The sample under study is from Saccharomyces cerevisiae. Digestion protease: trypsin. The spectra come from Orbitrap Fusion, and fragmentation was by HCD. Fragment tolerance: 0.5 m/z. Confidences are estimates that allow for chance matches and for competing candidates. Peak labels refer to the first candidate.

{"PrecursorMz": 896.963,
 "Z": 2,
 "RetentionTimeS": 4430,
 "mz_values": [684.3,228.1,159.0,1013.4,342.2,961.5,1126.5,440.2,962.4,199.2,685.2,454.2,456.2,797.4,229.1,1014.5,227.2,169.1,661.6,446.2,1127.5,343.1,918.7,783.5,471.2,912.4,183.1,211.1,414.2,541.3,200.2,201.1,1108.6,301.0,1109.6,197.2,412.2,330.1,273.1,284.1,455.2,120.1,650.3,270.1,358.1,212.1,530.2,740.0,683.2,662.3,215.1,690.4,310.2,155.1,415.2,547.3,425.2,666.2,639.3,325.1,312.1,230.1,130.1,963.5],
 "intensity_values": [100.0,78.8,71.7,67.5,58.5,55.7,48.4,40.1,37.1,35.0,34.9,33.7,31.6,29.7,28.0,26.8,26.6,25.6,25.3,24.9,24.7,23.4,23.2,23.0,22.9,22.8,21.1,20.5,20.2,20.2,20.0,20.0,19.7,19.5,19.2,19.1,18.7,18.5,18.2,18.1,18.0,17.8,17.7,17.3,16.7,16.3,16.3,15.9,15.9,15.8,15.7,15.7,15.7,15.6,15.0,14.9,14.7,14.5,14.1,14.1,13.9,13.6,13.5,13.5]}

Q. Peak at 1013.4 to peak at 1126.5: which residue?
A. The gap is 113.1, which matches leucine or isoleucine (L/I), residue mass 113.1.

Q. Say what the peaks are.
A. 155.1 (y1), 270.1 (y2), 456.2 (y3), 684.3 (y5), 797.4 (y6), 912.4 (y7), 1013.4 (y8), 1126.5 (y9), 690.4 (y12^2), 783.5 (y13^2), 228.1 (b2), 414.2 (b3), 471.2 (b4), 1108.6 (y9-H2O), 211.1 (b2-NH3), 454.2 (b4-NH3), 650.3 (b6-NH3), 639.3 (a6), 159.0 (imm W), 685.2 (y5 M+1), 1014.5 (y8 M+1), 1127.5 (y9 M+1)

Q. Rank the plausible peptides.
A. INWGPVLTDLPMWDK[Label:13C(6)15N(2)], 99%

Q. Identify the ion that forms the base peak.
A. m/z 684.3 is identified as y5, representing the last 5 residues (PMWDK), charge 1+.

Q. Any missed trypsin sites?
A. Missed cleavages: none.

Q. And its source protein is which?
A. Acyl-CoA desaturase 1 (OLE1, P21147), residues 400 to 414.

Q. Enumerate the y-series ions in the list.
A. y1, y2, y3, y5, y6, y7, y8, y9, y12 and y13.